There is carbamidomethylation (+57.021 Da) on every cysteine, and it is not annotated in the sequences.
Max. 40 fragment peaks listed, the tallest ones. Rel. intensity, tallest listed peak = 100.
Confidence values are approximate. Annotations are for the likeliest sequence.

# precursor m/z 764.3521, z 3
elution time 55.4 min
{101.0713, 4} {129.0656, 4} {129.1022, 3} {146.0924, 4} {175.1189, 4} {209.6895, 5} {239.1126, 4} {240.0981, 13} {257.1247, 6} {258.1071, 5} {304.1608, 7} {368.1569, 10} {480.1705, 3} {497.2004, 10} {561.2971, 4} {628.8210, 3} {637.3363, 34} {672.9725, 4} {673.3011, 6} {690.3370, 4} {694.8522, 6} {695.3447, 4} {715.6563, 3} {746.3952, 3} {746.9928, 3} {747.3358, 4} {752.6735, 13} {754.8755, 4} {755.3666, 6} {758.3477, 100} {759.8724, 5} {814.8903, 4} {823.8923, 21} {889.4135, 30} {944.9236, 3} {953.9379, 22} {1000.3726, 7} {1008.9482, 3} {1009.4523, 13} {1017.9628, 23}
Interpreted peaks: 175.1189 y1, 304.1608 y2, 561.2971 y4, 690.3370 y5, 637.3363 y9^2, 694.8522 y10^2, 823.8923 y12^2, 889.4135 y13^2, 953.9379 y14^2, 1017.9628 y15^2, 257.1247 b2, 628.8210 y9-NH3^2, 814.8903 y12-H2O^2, 944.9236 y14-H2O^2, 1009.4523 y15-NH3^2, 239.1126 b2-H2O, 240.0981 b2-NH3, 368.1569 b3-NH3, 497.2004 b4-NH3, 1000.3726 b8-H2O, 101.0713 a1, 758.3477 precursor-H2O^3, 258.1071 internal QE
Interpretation: QQQEMEEDQRWLEKEER - 99%
Elemental formula: C94H147N29O36S | Calculated mass: 2290.0284 Da | Error: +2.6 ppm | Explained intensity: 81% | Source protein: Focal adhesion kinase 1 (PTK2, Q05397) | Residues: 815-831 | Order taken from the database: Q9-L12, K14-E15

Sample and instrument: The sample analysed here came from Homo sapiens. Conditions of this sample: material: cultured breast cancer cells. Digestion of the proteins employed trypsin. Spectra were acquired by HCD fragmentation.